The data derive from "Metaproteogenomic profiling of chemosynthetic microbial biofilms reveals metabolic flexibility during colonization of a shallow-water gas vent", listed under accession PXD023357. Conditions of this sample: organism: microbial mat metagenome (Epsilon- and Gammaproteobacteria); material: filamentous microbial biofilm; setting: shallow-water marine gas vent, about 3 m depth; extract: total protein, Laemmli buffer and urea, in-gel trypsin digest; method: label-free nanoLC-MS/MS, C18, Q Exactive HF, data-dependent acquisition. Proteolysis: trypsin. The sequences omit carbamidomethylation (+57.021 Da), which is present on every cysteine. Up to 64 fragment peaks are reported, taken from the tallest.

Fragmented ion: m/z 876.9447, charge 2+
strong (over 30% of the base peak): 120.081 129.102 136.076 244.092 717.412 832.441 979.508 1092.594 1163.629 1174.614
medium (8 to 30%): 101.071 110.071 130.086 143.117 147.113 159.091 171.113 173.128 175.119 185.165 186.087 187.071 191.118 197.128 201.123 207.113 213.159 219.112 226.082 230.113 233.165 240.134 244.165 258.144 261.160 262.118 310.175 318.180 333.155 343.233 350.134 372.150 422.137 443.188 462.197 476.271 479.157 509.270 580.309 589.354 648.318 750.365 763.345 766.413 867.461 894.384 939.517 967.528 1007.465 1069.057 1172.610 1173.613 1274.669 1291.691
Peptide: AFNEQALFDGALSLEK
Est. probability: 0.99
Other contenders: none close
PTMs: none
Theoretical neutral mass: 1751.8730 Da
Precursor mass error: +1.0 ppm
Share of listed intensity explained: 55%
Cleavages seen: 11 of 15
Residues whose order the peaks leave open: A1-F2, G10-A11, S13-E15
Identified fragments: immonium Q (101.071), immonium F (120.081), y1-H2O (129.102), y1-NH3 (130.086), y1 (147.113), int(LS-CO) (173.128), a2 (191.118), int(LS) (201.123), b2 (219.112), int(NE-H2O) (226.082), int(LF-CO) (233.165), int(NE) (244.092), y2-H2O (258.144), int(LF) (261.160), int(FN) (262.118), b3 (333.155), int(NEQ) (372.150), int(NEQA) (443.188), b4 (462.197), y4 (476.271), y5 (589.354), y7 (717.412), y8 (832.441), y9 (979.508), y10 (1092.594), y11 (1163.629), y12-NH3 (1274.669), y12 (1291.691)